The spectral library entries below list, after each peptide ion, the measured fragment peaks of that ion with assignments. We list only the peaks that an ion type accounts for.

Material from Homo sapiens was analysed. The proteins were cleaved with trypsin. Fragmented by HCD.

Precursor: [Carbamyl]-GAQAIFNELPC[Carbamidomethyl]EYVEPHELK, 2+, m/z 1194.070
120.08 2 Imm-F
129.10 2 y1-H2O
147.11 3 y1
172.07 11 b2
200.10 8 AQ internal
227.10 2 EP internal
235.12 6 PH internal
244.09 3 NE internal
258.09 3 PC[Carbamidomethyl] internal
260.20 2 y2
262.12 3 FN internal
267.11 2 HE internal
271.14 4 AQA internal
300.13 48 b3
313.19 3 QAI internal
354.14 6 b4-NH3
357.18 3 NEL internal
364.16 9 EPH internal
371.17 100 b4
371.23 4 y3-H2O
375.20 2 IFN internal
387.13 6 PC[Carbamidomethyl]E internal
389.24 4 y3
391.16 6 FNE internal
477.25 6 PHEL internal
484.25 21 b5
504.25 5 IFNE internal
526.30 4 y4
550.20 5 PC[Carbamidomethyl]EY internal
623.35 45 y5
631.32 4 b6
649.27 3 PC[Carbamidomethyl]EYV internal
692.32 2 y11-NH3(2+)
734.38 6 y6-H2O
752.40 4 y6
778.31 7 PC[Carbamidomethyl]EYVE internal
851.46 4 y7
874.41 8 b8
1014.53 5 y8
1303.60 2 y10
1400.65 36 y11
1513.73 5 y12
1756.84 3 y14
1903.90 9 y15
Conf.: secure, 99%

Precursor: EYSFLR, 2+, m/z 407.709
120.08 37 Imm-F
136.08 22 Imm-Y
157.11 1 y1-H2O
158.09 3 y1-NH3
175.12 42 y1
207.11 16 SF-CO internal
235.11 5 SF internal
265.12 16 a2
271.18 5 y2-NH3
275.10 12 b2-H2O
288.20 100 y2
293.11 1 b2
362.14 14 b3-H2O
435.27 39 y3
504.29 4 y4-H2O
509.20 2 b4-H2O
522.30 92 y4
685.37 2 y5
Conf.: secure, 99%

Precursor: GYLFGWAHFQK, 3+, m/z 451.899
110.07 19 Imm-H
120.08 75 Imm-F
129.10 15 y1-H2O
130.09 4 y1-NH3
136.08 77 Imm-Y
147.11 8 y1
159.09 22 Imm-W
193.10 100 a2
221.09 25 b2
244.11 4 GW internal
422.24 7 y3
437.22 21 y7(2+)
510.76 18 y8(2+)
559.30 9 y4
630.34 19 y5
816.42 6 y6
873.44 45 y7
Conf.: secure, 99%

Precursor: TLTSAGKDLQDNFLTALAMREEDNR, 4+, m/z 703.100
101.07 11 Imm-Q
120.08 22 Imm-F
171.08 4 TS-H2O internal
175.12 5 y1
186.12 9 GK internal
187.14 100 a2
189.09 3 TS internal
215.14 29 b2
233.16 4 FL-CO internal
261.16 3 FL internal
272.13 3 y2-NH3
289.16 46 y2
316.19 4 b3
602.79 5 y10(2+)
653.31 19 y11(2+)
709.86 17 y12(2+)
760.38 3 y19(3+)
779.38 7 y20(3+)
783.39 11 y13(2+)
803.06 6 y21(3+)
832.07 7 y22(3+)
832.40 14 y22(3+) 13C
840.41 10 y14(2+)
865.75 24 y23(3+)
897.92 12 y15(2+)
953.45 3 y16-NH3(2+)
961.95 10 y16(2+)
1018.49 10 y17(2+)
1067.50 3 y18-NH3(2+)
1076.01 17 y18(2+)
1131.55 3 y19-NH3(2+)
Conf.: secure, 99%